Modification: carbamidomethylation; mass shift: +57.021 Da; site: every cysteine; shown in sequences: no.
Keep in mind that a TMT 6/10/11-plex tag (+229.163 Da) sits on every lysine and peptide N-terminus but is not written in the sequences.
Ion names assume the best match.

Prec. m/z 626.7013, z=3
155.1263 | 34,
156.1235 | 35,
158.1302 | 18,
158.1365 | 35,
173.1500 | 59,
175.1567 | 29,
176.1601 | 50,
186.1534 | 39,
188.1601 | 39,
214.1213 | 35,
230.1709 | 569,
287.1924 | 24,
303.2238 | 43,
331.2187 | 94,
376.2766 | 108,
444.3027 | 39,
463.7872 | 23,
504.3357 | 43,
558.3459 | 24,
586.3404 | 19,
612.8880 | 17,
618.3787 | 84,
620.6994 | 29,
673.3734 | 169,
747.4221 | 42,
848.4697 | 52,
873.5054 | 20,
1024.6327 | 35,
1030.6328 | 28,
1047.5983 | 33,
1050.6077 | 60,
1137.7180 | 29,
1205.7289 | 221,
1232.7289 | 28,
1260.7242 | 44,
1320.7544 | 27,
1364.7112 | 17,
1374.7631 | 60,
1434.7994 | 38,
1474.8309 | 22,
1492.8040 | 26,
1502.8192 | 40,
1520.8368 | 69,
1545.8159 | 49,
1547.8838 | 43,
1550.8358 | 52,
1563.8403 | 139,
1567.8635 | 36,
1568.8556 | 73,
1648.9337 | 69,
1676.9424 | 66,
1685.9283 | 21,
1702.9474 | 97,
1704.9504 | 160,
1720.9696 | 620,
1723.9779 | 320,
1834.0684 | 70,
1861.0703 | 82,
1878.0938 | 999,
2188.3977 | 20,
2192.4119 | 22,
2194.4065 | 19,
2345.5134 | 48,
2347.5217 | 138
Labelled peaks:
y1 +K 376.28
y2 +Q 504.34
y3 +N 618.38
y4 +E 747.42
y5 +T 848.47
y6 +K 1205.73
y7 +D 1320.75
y8 +N 1434.80
y9 +L 1547.88
b1 +T 331.22
b2 +L 444.30
b3 +N 558.35
b4 +D 673.37
b5 +K 1030.63
b7 +TE 1260.72
b8 +N 1374.76
b9 +Q 1502.82
a1 303.22
a7 1232.73
a9 1474.83
parent-H2O(3+) 620.70
parent 1878.09
cleaved tag 230.17
Putative peptide: TLNDKTENQK (very high, 99%)
Monoisotopic mass: 1877.0827 Da
Explained intensity: 50%
Bonds covered: 9 of 9
From protein: Leucine zipper transcription factor-like protein 1 (LZTFL1, Q9NQ48)

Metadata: The analysed material came from Homo sapiens. Proteins were digested with trypsin. Instrument | Q Exactive HF-X. These are deconvoluted peaks, so an ion of higher charge, the precursor included, can appear at its 1+ m/z.